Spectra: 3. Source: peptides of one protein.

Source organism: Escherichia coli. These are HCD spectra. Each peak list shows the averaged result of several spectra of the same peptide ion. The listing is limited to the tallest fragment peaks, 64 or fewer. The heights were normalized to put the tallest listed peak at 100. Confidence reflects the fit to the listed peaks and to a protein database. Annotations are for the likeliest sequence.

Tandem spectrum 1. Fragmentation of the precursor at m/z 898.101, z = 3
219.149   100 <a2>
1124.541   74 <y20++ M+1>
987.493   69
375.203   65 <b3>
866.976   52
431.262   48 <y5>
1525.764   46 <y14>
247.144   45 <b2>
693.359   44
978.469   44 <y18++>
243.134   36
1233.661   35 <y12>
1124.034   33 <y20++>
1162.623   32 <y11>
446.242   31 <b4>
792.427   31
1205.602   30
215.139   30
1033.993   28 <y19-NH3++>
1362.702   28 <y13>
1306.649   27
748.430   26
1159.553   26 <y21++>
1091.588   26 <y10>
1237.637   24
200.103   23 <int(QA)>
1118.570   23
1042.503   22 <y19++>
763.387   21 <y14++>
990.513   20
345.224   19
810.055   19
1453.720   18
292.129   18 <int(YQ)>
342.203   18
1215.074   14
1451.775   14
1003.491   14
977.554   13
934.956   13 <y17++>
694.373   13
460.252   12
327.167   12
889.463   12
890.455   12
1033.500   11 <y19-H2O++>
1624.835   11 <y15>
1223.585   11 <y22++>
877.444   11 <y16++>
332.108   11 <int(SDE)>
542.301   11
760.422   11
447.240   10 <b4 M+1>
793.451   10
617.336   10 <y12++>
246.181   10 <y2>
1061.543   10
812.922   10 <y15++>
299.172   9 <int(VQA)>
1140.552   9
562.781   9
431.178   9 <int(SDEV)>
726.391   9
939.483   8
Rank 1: FVQAYQSDEVYEAANK[Carboxymethyl]VFNGGAVK (high)

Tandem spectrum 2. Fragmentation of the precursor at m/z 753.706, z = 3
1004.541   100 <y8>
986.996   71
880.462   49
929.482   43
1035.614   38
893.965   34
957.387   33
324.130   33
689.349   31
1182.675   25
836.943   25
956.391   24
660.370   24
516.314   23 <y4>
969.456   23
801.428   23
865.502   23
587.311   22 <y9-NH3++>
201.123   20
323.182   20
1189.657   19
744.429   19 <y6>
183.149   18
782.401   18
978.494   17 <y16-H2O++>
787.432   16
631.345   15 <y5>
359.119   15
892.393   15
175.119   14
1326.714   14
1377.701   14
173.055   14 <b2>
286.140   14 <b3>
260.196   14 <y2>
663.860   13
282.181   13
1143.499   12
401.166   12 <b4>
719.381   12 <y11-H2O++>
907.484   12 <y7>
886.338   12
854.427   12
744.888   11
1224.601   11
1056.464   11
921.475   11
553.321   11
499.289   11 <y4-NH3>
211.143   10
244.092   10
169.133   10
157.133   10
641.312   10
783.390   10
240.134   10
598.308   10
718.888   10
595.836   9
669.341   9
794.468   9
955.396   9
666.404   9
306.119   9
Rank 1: GDIDANAFQHK[Carboxymethyl]PYLDQQLK (high)

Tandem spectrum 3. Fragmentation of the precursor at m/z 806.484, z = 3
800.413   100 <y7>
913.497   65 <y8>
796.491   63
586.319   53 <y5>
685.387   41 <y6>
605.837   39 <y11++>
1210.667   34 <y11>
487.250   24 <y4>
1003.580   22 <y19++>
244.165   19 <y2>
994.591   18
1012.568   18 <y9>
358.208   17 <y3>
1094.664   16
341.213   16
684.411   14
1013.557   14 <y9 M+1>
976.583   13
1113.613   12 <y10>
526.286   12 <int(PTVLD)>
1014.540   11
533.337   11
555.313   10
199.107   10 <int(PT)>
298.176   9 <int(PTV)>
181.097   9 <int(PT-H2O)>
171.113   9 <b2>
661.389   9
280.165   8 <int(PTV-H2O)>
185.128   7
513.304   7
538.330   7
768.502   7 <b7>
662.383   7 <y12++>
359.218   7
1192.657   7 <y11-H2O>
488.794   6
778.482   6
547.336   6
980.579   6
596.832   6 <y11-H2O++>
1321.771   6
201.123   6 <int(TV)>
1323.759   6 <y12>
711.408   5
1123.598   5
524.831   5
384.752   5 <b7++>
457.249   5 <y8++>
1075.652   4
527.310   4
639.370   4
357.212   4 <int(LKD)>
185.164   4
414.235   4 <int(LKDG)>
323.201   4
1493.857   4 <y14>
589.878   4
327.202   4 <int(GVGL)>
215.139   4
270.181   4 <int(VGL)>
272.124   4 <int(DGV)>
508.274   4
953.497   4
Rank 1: GLIKLKDGVGLLPTVLDVVENPK (high)

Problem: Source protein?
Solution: D-methionine-binding lipoprotein MetQ (metQ, P28635).

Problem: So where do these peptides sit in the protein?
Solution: GDIDANAFQHKPYLDQQLK (79-97), GLIKLKDGVGLLPTVLDVVENPK (153-175), FVQAYQSDEVYEAANKVFNGGAVK (246-269).

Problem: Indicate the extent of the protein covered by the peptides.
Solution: Sequence coverage: 66/271 residues, 24%.